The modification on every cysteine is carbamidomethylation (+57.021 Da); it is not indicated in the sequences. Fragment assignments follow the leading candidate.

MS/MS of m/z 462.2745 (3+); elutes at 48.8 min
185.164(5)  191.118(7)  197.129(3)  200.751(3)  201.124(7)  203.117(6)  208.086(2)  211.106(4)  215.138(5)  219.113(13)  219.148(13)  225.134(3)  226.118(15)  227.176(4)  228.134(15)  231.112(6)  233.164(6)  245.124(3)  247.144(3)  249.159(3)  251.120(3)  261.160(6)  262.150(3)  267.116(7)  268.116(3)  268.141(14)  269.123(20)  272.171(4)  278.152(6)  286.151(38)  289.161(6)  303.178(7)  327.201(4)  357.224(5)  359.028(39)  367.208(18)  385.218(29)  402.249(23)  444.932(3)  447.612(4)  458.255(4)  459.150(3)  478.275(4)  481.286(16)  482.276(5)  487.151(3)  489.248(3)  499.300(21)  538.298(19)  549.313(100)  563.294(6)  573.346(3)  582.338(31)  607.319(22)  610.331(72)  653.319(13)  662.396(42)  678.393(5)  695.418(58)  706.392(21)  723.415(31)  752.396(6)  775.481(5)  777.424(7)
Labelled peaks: y2 at 303.178, y3 at 402.249, y4 at 549.313, y5 at 662.396, y6 at 775.481, b2 at 286.151, b3 at 385.218, b4 at 482.276, b5 at 610.331, b6 at 723.415, b2-H2O at 268.141, b2-NH3 at 269.123, b3-H2O at 367.208, b6-NH3 at 706.392, a3 at 357.224, a5 at 582.338, a6 at 695.418, int(VP) at 197.129, int(FV-CO) at 219.148, int(PQ) at 226.118, int(II) at 227.176, int(VQ) at 228.134, int(IF-CO) at 233.164, int(FV) at 247.144, int(IF) at 261.160, int(RVPQ) at 481.286
Likeliest peptide: ERVPQIIFVQR
Confidence in the match: confident, 99%
Formula: C63H105N19O16
Monoisotopic mass: 1383.7987 Da
Explained intensity: 69%
Bonds covered: 8 of 10
From protein: Uncharacterized protein (LMXM_28_2610, E9B084)
Taxon: Leishmania mexicana
Neutral mass: 1383.802 Da

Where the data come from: Taxonomy: Leishmania mexicana MHOM/GT/2001/U1103. Sample details: strain: MHOM/GT/2001/U1103 Cas9 T7; material: flagellar skeletons (axonemes) of promastigotes; genotype: parental (Cas9 T7); extract: detergent- and salt-insoluble flagellar skeleton fraction. Proteolysis was carried out with trypsin. MS instrument: Q Exactive | fragmentation: HCD.